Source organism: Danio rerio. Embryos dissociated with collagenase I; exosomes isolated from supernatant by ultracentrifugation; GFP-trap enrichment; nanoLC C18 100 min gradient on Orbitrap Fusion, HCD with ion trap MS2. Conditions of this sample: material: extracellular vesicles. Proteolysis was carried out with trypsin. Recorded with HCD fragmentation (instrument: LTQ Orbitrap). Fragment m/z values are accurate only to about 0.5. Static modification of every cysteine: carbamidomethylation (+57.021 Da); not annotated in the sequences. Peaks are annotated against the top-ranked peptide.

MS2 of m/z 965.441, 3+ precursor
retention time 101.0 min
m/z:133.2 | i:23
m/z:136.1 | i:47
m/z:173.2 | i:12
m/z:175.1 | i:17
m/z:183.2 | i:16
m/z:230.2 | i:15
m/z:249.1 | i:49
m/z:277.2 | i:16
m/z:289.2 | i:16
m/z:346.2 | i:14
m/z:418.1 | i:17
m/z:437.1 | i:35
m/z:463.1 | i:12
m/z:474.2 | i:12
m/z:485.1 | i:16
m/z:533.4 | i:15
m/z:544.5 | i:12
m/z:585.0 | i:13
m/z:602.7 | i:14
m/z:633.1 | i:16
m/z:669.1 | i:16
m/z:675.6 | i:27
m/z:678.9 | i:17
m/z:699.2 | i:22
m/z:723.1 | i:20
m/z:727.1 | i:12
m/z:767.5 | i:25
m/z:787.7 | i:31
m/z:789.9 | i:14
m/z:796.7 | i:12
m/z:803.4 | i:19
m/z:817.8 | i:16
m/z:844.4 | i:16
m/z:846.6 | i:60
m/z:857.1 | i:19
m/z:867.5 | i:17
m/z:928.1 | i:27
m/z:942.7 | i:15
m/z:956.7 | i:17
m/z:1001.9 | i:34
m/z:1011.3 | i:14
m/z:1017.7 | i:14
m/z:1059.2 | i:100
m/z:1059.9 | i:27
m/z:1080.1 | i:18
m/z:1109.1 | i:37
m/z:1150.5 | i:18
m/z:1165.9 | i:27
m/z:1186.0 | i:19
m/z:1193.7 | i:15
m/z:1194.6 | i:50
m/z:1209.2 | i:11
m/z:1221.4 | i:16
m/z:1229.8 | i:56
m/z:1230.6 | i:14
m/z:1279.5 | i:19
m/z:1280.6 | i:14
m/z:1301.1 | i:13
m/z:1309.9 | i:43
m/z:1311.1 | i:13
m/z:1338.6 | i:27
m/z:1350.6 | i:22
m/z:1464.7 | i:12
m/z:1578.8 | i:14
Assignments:
- y1, 175.1
- y4, 418.1
- y10, 1150.5
- y11, 1279.5
- y12, 1350.6
- y15^2+, 846.6
- y16^2+, 928.1
- y17^2+, 1001.9
- y18^2+, 1059.2
- y21^3+, 796.7
- y22^2+, 1229.8
- y23^2+, 1309.9
- b2, 277.2
- b3, 437.1
- a2, 249.1
- imm(Y), 136.1
- y11 isotope, 1280.6
Matches:
1. YLCAGNVDFYNNLAEFNVDKEAGDR	99%
Formula: C126H184N34O43S | Share of listed intensity explained: 41% | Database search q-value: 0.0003 | Source protein: Glycogen [starch] synthase (gys1, Q7SYB8) | Precursor neutral mass: 2893.301 Da | Order not fixed by the main ion series: Y1-L2, G5-V7, N11-L13, F16-E21, A22-D24